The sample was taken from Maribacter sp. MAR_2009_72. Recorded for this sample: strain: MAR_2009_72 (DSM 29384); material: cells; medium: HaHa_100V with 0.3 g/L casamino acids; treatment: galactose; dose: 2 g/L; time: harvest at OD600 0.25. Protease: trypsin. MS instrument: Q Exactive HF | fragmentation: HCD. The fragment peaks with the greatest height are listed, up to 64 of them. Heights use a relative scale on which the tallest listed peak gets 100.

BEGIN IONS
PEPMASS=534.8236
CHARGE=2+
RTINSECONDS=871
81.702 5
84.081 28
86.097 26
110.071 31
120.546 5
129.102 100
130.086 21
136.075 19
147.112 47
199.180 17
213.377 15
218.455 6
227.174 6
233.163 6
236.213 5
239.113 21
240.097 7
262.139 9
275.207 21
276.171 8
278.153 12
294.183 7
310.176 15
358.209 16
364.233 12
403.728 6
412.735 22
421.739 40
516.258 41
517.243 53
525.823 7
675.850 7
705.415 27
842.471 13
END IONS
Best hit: LLHTTLKDK (95%)
PTMs: none | Molecular formula: C48H85N13O14 | Calculated monoisotopic mass: 1067.6339 Da | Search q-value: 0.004 | Neutral mass: 1067.633 Da
Annotation:
- 84.08: K-17 immonium
- 86.10: L/I immonium
- 110.07: H immonium
- 129.10: y1-18
- 130.09: y1-17
- 147.11: y1
- 199.18: a2
- 227.17: b2
- 239.11: int(HT)
- 262.14: y2
- 364.23: b3
- 412.74: y7-18(2+)
- 421.74: y7(2+)
- 525.82: parent-18(2+)
- 705.42: y6
- 842.47: y7